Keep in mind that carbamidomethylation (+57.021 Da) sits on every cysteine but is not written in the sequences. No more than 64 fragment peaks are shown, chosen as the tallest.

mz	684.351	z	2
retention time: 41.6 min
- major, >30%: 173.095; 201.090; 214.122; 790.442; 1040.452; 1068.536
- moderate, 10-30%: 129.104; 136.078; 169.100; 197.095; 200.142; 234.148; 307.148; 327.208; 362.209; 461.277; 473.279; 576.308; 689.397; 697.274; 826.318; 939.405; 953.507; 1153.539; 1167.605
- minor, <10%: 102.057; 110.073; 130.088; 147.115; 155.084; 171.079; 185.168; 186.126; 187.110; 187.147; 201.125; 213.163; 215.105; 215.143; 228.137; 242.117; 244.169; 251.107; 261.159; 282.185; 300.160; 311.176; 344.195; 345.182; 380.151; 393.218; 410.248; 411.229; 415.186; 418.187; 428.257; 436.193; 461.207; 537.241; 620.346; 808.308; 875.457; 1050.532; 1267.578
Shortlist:
#1 AEVDYTIDVQSK (confidence 99%)
Elemental formula: C59H94N14O23 | Monoisotopic mass: 1366.6616 Da | Intensity explained: 54% | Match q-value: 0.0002 | Order not fixed by the main ion series: A1-E2
Fragment matches: 147.115 y_1 | 234.148 y_2 | 362.209 y_3 | 461.277 y_4 | 576.308 y_5 | 689.397 y_6 | 790.442 y_7 | 953.507 y_8 | 1068.536 y_9 | 1167.605 y_10 | 201.090 b_2 | 300.160 b_3 | 415.186 b_4 | 129.104 y_1-H2O | 130.088 y_1-NH3 | 344.195 y_3-H2O | 345.182 y_3-NH3 | 1050.532 y_9-H2O | 173.095 a_2 | 187.110 VD-CO internal | 187.147 TI-CO internal | 200.142 VQ-CO internal | 215.105 VD internal | 215.143 TI internal | 228.137 VQ internal | 380.151 DYT internal | 102.057 imm(E) | 136.078 imm(Y)
Further peaks fit a co-eluting peptide: VNITLECTECK, 2+, precursor 683.83. Ions: 214.122 b_2 | 307.148 y_2 | 327.208 b_3 | 428.257 b_4 | 436.193 y_3 | 537.241 y_4 | 697.274 y_5 | 826.318 y_6 | 939.405 y_7 | 1040.452 y_8 | 1153.539 y_9 | 1267.578 y_10

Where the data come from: Conditions of this sample: material: bacterial cells; medium: meat simulation medium; time: exponential growth phase. The proteins were cleaved with trypsin. Precursors were fragmented using HCD; instrument: Q Exactive HF-X.